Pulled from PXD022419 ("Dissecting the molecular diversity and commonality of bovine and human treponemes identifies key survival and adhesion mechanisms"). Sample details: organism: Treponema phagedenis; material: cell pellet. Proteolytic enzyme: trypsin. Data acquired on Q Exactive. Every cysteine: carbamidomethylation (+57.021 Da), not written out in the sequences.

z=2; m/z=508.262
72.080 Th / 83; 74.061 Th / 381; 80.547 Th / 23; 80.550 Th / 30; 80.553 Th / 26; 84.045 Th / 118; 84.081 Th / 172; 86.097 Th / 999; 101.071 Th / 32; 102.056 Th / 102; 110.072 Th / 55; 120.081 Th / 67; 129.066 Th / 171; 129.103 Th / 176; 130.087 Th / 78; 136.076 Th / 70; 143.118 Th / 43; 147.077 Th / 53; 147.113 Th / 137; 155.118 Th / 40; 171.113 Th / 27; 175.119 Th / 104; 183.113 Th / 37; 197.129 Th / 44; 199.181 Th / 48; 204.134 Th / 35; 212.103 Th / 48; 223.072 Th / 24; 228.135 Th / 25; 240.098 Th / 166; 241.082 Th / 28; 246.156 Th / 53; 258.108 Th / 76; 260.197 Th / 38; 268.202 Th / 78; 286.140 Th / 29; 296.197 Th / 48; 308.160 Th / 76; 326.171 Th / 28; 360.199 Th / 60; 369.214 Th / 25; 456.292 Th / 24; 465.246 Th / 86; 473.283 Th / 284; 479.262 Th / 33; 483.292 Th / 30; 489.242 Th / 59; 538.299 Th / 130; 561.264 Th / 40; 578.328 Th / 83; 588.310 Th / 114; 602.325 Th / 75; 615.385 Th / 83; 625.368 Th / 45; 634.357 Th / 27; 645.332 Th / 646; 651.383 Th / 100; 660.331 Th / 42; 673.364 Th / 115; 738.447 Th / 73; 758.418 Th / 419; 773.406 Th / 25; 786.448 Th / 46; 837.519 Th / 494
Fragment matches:
y1: 175.119
y2: 246.156
y3: 360.199
y4: 473.283
y5: 588.310
y6: 645.332
y7: 758.418
b2: 258.108
b2-H2O: 240.098
b2-NH3: 241.082
a1: 102.056
IG-CO internal: 143.118
IG internal: 171.113
LN internal: 228.135
IGD internal: 286.140
immonium E-H2O: 84.045
immonium L/I: 86.097
immonium Q: 101.071
Candidates, best first:
* EQIGDLNAR | 0.99
Chemical formula: C41H70N14O16
Calculated monoisotopic mass: 1014.5094 Da
Intensity explained: 47%
Cleavages seen: 7 of 8
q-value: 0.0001
Neutral mass: 1014.509 Da
Residues the ladder does not order: E1-Q2
Probable second peptide in the scan: ETIAINEAR, 2+, precursor 508.77. Ions: y4 489.242, y5 602.325, y6 673.364, y7 786.448